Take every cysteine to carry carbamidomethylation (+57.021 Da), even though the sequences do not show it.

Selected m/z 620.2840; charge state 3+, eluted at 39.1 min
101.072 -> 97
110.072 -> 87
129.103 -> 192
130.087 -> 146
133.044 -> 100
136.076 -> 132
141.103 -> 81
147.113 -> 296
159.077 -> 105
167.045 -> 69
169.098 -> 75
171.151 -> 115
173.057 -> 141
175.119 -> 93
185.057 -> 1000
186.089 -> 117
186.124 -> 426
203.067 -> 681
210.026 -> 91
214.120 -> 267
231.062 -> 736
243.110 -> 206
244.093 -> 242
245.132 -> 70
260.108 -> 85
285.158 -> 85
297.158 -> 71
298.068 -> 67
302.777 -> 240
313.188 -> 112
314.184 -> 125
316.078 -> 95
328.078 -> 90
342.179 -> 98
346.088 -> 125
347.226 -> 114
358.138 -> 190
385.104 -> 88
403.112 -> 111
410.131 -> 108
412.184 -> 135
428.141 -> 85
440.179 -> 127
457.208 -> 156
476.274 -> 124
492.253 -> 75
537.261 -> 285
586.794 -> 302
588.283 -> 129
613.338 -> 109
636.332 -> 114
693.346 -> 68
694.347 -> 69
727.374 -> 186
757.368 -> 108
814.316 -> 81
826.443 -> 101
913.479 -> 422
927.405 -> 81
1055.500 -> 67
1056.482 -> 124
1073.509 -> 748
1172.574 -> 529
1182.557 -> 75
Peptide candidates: {"DDDGANVVCSVNHESLK": "99%"}
Elemental formula: C74H119N23O31S
Share of listed intensity explained: 69%
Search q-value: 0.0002
From protein: Cell adhesion molecule 3 (Cadm3, Q1WIM3)
Taxon: Rattus norvegicus
Neutral mass: 1857.830 Da
Order not shown by the fragments: S15-L16
Ions assigned:
101.072 -> 97 [?]
110.072 -> 87 [imm. H]
129.103 -> 192 [y1-H2O+]
130.087 -> 146 [y1-NH3+]
133.044 -> 100 [imm. C(cam)]
136.076 -> 132 [?]
141.103 -> 81 [?]
147.113 -> 296 [y1+]
159.077 -> 105 [?]
167.045 -> 69 [?]
169.098 -> 75 [?]
171.151 -> 115 [?]
173.057 -> 141 [internal DG]
175.119 -> 93 [?]
185.057 -> 1000 [?]
186.089 -> 117 [internal AN]
186.124 -> 426 [internal NV-CO]
203.067 -> 681 [a2+]
210.026 -> 91 [?]
214.120 -> 267 [internal NV]
231.062 -> 736 [b2+]
243.110 -> 206 [internal GAN]
244.093 -> 242 [internal DGA]
245.132 -> 70 [?]
260.108 -> 85 [internal VC]
285.158 -> 85 [internal ANV]
297.158 -> 71 [?]
298.068 -> 67 [?]
302.777 -> 240 [?]
313.188 -> 112 [internal NVV]
314.184 -> 125 [?]
316.078 -> 95 [?]
328.078 -> 90 [b3-H2O+]
342.179 -> 98 [internal GANV]
346.088 -> 125 [b3+]
347.226 -> 114 [y3+]
358.138 -> 190 [internal DGAN]
385.104 -> 88 [b4-H2O+]
403.112 -> 111 [b4+]
410.131 -> 108 [?]
412.184 -> 135 [?]
428.141 -> 85 [?]
440.179 -> 127 [?]
457.208 -> 156 [?]
476.274 -> 124 [y4+]
492.253 -> 75 [?]
537.261 -> 285 [y9++]
586.794 -> 302 [y10++]
588.283 -> 129 [?]
613.338 -> 109 [y5+]
636.332 -> 114 [y11++]
693.346 -> 68 [y12++]
694.347 -> 69 [?]
727.374 -> 186 [y6+]
757.368 -> 108 [y14++]
814.316 -> 81 [?]
826.443 -> 101 [y7+]
913.479 -> 422 [y8+]
927.405 -> 81 [?]
1055.500 -> 67 [y9-H2O+]
1056.482 -> 124 [y9-NH3+]
1073.509 -> 748 [y9+]
1172.574 -> 529 [y10+]
1182.557 -> 75 [?]

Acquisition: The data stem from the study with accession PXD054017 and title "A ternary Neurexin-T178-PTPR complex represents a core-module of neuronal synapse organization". Species listed for the study: Mus musculus and Rattus norvegicus. Digestion of the proteins employed trypsin. Fragmentation = HCD.